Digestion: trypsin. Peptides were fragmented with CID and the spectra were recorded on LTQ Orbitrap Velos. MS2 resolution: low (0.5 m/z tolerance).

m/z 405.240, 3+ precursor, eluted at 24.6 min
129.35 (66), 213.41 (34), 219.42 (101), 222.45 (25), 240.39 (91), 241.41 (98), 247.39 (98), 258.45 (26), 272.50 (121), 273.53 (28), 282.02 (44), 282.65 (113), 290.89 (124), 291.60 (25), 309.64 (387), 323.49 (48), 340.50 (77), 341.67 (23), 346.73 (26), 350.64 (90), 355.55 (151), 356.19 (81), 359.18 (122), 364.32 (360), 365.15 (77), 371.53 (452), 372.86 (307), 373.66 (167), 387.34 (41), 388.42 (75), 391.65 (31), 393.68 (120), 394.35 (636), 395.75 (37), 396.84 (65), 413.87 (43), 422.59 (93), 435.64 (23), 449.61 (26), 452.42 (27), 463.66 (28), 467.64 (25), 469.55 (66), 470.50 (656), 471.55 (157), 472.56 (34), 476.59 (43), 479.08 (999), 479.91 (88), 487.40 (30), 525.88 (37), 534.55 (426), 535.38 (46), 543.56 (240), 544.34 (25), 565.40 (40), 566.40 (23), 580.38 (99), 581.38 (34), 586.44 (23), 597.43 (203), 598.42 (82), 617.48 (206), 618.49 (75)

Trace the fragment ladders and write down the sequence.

Neutral precursor mass: 1212.698 Da, from m/z 405.240 at charge 3+.

From the C-terminus, the y series, with water plus one proton (19.018) as its origin:
y2 272.50: +253.48 = perhaps P + R (order unknown)
y3 371.53: +99.03 = V
y4 470.50: +98.97 = V
y5 617.48: +146.98 = F
Gap between the last y ion and the whole peptide (MH+): 596.23 = a gap, left open

b ions in order from the N-terminus, measured from a proton (1.007):
b2 258.45: +257.44 = perhaps A + W, or C(+57.02) + P, or E + K/Q, or R + T (order unknown)
b3 355.55: +97.10 = P
b4 469.55: +114.00 = N
b5 597.43: +127.88 = K/Q

These singly charged ions give only part of the sequence: (257.44 Da)PN(K/Q)FVV(253.48 Da).

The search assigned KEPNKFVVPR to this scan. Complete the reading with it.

Gap 257.44 -> KE (257.138)
Gap 253.48 -> PR (253.154)
Whole peptide: calculated 1212.698 Da, measured 1212.698.

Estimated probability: 0.99
Fragment assignments:
- 240.39: b2-H2O
- 241.41: b2-NH3
- 258.45: b2
- 272.50: y2
- 309.64: y5++
- 355.55: b3
- 371.53: y3
- 372.86: b6++
- 422.59: b7++
- 469.55: b4
- 470.50: y4
- 471.55: y4 13C
- 479.08: y8++
- 543.56: y9++
- 597.43: b5
- 598.42: b5 13C
- 617.48: y5
- 618.49: y5 13C